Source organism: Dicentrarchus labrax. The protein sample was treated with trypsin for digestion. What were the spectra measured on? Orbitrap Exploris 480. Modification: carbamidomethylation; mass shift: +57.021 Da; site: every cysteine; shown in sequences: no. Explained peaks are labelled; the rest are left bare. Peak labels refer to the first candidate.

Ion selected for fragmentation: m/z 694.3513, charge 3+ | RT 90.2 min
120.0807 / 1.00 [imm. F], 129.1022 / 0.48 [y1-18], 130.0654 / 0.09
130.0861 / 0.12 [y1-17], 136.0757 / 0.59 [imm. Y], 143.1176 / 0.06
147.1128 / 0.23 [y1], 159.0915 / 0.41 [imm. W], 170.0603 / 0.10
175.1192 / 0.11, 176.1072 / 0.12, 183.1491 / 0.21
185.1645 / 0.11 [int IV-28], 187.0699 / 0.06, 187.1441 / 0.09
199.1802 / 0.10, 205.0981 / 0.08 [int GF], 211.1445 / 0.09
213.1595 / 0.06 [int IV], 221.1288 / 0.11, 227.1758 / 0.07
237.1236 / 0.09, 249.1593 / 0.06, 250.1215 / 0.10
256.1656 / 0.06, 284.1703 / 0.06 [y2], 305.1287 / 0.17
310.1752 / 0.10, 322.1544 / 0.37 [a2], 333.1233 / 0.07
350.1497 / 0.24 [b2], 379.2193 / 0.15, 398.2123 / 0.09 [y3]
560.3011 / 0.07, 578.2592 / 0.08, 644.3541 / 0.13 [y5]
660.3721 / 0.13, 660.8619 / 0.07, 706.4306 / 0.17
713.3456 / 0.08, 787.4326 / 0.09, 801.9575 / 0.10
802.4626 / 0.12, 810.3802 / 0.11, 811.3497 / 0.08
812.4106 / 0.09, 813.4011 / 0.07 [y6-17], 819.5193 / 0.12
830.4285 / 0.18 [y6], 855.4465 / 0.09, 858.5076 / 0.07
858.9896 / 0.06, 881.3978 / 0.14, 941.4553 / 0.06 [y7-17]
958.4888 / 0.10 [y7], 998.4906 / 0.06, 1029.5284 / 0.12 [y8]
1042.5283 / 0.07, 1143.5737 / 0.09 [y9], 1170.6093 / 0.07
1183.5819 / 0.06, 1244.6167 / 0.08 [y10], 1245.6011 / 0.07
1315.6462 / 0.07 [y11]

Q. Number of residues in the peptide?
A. It has 17 residues.

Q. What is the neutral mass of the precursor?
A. It comes to 2080.032 Da, via (m/z − 1.00728) × 3.

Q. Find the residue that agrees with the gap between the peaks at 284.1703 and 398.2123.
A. The match is asparagine (N): gap 114.0420, residue mass 114.0429.

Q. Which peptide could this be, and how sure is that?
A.
- WYIVGFATNAQWFVNHK 99%

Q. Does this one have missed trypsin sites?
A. Count: 0.

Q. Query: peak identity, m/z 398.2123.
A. m/z 398.2123 represents y3, namely the last 3 residues (NHK), charge 1+.

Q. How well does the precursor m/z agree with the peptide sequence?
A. Taking 694.3512 as the calculated m/z, the error equals +0.1 ppm.

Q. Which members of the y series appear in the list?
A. y1, y2, y3, y5, y6, y7, y8, y9, y10 and y11.